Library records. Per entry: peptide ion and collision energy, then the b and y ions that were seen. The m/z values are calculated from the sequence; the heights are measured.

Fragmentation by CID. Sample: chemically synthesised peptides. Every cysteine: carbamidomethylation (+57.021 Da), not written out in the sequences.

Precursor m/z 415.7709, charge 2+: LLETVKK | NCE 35
717.451 / 131 y6
684.429 / 51 b6
604.366 / 1000 y5
556.334 / 51 b5
475.324 / 162 y4
457.266 / 30 b4
374.276 / 40 y3
359.229 / 111 y6++
356.218 / 51 b3
342.718 / 30 b6++
302.687 / 30 y5++
275.208 / 30 y2
227.175 / 242 b2
147.113 / 61 y1

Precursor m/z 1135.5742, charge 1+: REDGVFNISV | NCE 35
1018.495 / 210 b9
931.463 / 110 b8
818.379 / 230 b7
704.336 / 110 b6
557.268 / 40 b5
458.199 / 30 b4
401.178 / 1000 b3

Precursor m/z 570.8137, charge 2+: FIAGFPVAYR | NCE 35
966.508 / 20 b9
880.468 / 1000 y8
809.430 / 270 y7
803.445 / 20 b8
752.409 / 100 y6
732.408 / 30 b7
633.340 / 20 b6
605.341 / 830 y5
536.287 / 380 b5
508.288 / 200 y4
497.279 / 30 y9++
440.737 / 60 y8++
409.219 / 30 y3
389.218 / 200 b4
338.182 / 20 y2
332.197 / 80 b3
303.174 / 20 y5++
261.160 / 230 b2
175.119 / 20 y1

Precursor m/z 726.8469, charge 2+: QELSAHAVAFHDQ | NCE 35
1306.617 / 381 b12
1195.585 / 95 y11
1191.591 / 71 b11
1082.501 / 167 y10
1054.532 / 238 b10
995.469 / 95 y9
924.432 / 357 y8
907.463 / 167 b9
836.426 / 262 b8
787.373 / 310 y7
737.358 / 71 b7
716.336 / 143 y6
666.321 / 119 b6
662.818 / 238 y12++
653.812 / 1000 b12++
617.268 / 595 y5
598.296 / 381 y11++
596.299 / 310 b11++
546.231 / 286 y4
541.754 / 119 y10++
529.262 / 48 b5
527.769 / 48 b10++
498.238 / 48 y9++
462.720 / 95 y8++
454.235 / 48 b9++
399.162 / 333 y3
371.193 / 95 b3
369.182 / 48 b7++
262.103 / 71 y2
258.108 / 71 b2

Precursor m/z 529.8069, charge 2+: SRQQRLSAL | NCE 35
927.512 / 30 b8
815.473 / 620 y7
687.415 / 210 y6
656.359 / 30 b5
559.356 / 140 y5
500.258 / 210 b4
486.291 / 160 y8++
464.260 / 1000 b8++
428.741 / 290 b7++
408.240 / 90 y7++
403.255 / 110 y4
385.225 / 180 b6++
372.199 / 120 b3
344.211 / 20 y6++
328.683 / 500 b5++
290.171 / 60 y3
250.632 / 120 b4++
244.140 / 230 b2
203.139 / 150 y2

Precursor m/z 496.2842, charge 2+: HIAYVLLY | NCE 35
810.487 / 880 b7
697.403 / 510 b6
584.319 / 70 b5
485.251 / 10 b4
408.249 / 30 y3
405.747 / 1000 b7++
349.205 / 100 b6++
295.165 / 160 y2
182.081 / 290 y1

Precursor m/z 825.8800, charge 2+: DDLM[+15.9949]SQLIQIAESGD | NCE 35
1420.699 / 65 y13
1373.662 / 129 b12
1307.615 / 21 y12
1244.619 / 194 b11
1173.582 / 484 b10
1160.579 / 108 y11
1073.547 / 32 y10
1060.498 / 301 b9
945.489 / 365 y9
932.439 / 903 b8
832.405 / 32 y8
819.355 / 21 b7
719.321 / 1000 y7
706.271 / 290 b6
591.262 / 365 y6
578.213 / 75 b5
491.181 / 97 b4
478.178 / 333 y5
407.141 / 97 y4
344.145 / 32 b3
278.098 / 97 y3

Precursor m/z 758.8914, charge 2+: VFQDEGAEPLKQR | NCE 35
1342.664 / 50 b12
1270.639 / 80 y11
1214.605 / 20 b11
1142.580 / 260 y10
1086.510 / 30 b10
1027.553 / 330 y9
898.510 / 590 y8
876.373 / 110 b8
841.489 / 140 y7
770.452 / 210 y6
747.331 / 30 b7
709.357 / 390 y12++
676.294 / 20 b6
671.836 / 20 b12++
641.409 / 1000 y5
635.823 / 190 y11++
619.272 / 50 b5
571.794 / 100 y10++
544.357 / 30 y4
514.280 / 160 y9++
490.230 / 80 b4
449.759 / 40 y8++
431.272 / 80 y3
375.203 / 40 b3
303.178 / 70 y2
247.144 / 20 b2

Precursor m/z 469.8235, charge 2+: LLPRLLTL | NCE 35
825.556 / 50 y7
807.545 / 80 b7
712.472 / 1000 y6
706.497 / 220 b6
615.419 / 10 y5
593.413 / 20 b5
480.329 / 10 b4
413.281 / 110 y7++
404.276 / 210 b7++
356.739 / 480 y6++
353.752 / 20 b6++
346.234 / 20 y3
324.228 / 10 b3
233.150 / 130 y2
227.175 / 360 b2

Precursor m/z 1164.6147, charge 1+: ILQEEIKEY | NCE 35
1051.531 / 10 y8
983.541 / 1000 b8
938.447 / 30 y7
854.498 / 80 b7
810.388 / 40 y6
726.403 / 290 b6
681.345 / 90 y5
613.319 / 240 b5
552.303 / 80 y4
484.277 / 40 b4
439.219 / 110 y3
355.234 / 20 b3

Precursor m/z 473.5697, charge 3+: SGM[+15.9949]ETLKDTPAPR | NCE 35
979.440 / 90 b9
878.392 / 30 b8
763.365 / 20 b7
666.335 / 50 y12++
656.336 / 50 y6
637.824 / 160 y11++
635.271 / 50 b6
574.269 / 20 b11++
564.306 / 160 y10++
541.309 / 40 y5
522.186 / 10 b5
499.785 / 50 y9++
490.224 / 500 b9++
449.261 / 50 y8++
440.262 / 1000 y4
421.139 / 30 b4
392.719 / 40 y7++
382.186 / 20 b7++
343.209 / 60 y3
292.096 / 20 b3
272.172 / 60 y2
271.158 / 40 y5++
220.634 / 180 y4++
145.061 / 20 b2

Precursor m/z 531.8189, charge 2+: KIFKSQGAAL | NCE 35
934.536 / 530 y9
931.536 / 30 b9
860.499 / 160 b8
821.452 / 700 y8
789.462 / 30 b7
732.440 / 1000 b6
674.383 / 120 y7
604.382 / 40 b5
546.288 / 60 y6
517.350 / 110 b4
467.771 / 40 y9++
466.272 / 420 b9++
459.256 / 30 y5
430.753 / 80 b8++
411.229 / 20 y8++
389.255 / 150 b3
331.198 / 30 y4
242.186 / 70 b2
203.139 / 70 y2